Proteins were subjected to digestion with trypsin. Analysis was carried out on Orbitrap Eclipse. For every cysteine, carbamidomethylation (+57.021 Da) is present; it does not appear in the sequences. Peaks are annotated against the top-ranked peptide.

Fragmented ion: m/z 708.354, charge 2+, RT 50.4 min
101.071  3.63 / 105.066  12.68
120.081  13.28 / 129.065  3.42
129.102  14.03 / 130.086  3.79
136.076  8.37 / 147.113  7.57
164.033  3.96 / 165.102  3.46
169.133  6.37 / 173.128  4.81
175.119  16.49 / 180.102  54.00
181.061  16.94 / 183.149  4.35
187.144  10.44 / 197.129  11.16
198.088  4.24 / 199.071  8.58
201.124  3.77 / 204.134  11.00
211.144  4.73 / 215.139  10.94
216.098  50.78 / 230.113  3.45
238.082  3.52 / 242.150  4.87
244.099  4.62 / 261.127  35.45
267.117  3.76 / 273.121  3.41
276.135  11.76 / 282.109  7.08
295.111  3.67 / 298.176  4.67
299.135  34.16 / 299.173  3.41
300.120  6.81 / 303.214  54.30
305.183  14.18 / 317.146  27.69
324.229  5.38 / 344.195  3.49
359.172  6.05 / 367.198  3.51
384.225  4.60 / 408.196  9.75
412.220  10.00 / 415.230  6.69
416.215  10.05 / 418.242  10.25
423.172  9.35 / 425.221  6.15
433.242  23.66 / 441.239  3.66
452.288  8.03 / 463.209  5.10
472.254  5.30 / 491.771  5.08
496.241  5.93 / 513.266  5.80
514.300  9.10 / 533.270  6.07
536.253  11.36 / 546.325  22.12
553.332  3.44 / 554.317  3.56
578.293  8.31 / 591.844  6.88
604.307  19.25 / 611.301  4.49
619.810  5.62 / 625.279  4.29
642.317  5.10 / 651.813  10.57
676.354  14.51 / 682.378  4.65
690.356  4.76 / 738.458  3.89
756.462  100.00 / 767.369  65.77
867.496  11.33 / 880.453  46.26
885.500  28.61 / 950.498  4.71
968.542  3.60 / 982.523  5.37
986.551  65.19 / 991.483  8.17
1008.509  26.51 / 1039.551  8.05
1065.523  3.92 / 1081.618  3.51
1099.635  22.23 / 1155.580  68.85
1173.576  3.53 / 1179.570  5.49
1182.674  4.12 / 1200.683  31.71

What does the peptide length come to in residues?
Number of residues: 11.

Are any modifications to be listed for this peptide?
Yes, this peptide has oxidation on M2.

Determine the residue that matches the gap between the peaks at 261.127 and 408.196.
The residue matching the gap of 147.069 is phenylalanine (F), residue mass 147.068.

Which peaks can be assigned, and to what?
m/z 1155.580: y9
m/z 767.369: y6
m/z 303.214: y2
m/z 880.453: y7
m/z 261.127: b2
m/z 1008.509: y8
m/z 604.307: y5
m/z 175.119: y1
m/z 676.354: p-CH4SO++
m/z 120.081: Imm-F
m/z 536.253: b4
m/z 197.129: b2-CH4SO
m/z 651.813: y10++
m/z 418.242: y3
m/z 408.196: b3
m/z 423.172: int. M[Oxidation]FQ
m/z 136.076: Imm-Y
m/z 578.293: y9++
m/z 991.483: y8-NH3
m/z 533.270: y4
m/z 496.241: y8-NH3++
m/z 619.810: y10-CH4SO++
m/z 472.254: b4-CH4SO
m/z 101.071: Imm-Q
m/z 344.195: b3-CH4SO

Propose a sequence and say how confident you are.
1. IM[Oxidation]FQIYADDKR - 0.99

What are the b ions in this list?
b2, b3 and b4.

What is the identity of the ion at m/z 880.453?
The signal at m/z 880.453 corresponds to y7, namely the last 7 residues (IYADDKR), charge 1+.

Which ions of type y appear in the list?
y1, y2, y3, y4, y5, y6, y7, y8, y9 and y10.